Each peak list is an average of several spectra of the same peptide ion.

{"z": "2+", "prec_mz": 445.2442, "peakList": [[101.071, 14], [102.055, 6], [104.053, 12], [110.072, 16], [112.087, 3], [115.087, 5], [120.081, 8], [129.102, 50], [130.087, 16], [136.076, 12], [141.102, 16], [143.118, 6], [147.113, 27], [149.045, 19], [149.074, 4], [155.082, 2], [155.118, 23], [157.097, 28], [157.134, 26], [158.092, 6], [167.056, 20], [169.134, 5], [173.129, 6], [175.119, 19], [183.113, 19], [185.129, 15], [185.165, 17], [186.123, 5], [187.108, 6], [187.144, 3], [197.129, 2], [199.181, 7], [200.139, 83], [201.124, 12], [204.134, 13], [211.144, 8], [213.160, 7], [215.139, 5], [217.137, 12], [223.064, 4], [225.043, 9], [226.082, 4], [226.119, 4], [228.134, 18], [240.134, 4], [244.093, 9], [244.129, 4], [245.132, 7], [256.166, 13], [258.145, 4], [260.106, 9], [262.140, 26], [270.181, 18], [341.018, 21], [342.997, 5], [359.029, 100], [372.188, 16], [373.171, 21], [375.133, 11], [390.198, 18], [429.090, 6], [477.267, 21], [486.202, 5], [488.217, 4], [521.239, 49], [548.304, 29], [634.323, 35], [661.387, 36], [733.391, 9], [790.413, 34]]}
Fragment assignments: a2 (129.102) | y4 (521.239) | y5 (634.323) | y7 (790.413) | b2 (157.097) | y1 (147.113) | y2 (262.140) | y3-NH3 (373.171) | y3 (390.198) | internal-GVI (270.181) | y3-H2O (372.188) | y1-NH3 (130.087) | imm(Q) (101.071) | b3 (256.166) | imm(M) (104.053) | internal-MQD (375.133) | y6 (733.391) | y2-H2O (244.129) | internal-IMQD (488.217)
Top hit: VGVIMQDK (0.99)
PTMs: none; Calculated mass: 888.4739 Da; Matched intensity: 36%; Source protein: Cell division coordinator CpoB (cpoB, P45955); Protein's organism: Escherichia coli; Stretches of unproven order: none

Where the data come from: Organism of origin: Escherichia coli. Tandem mass spectra were obtained by HCD.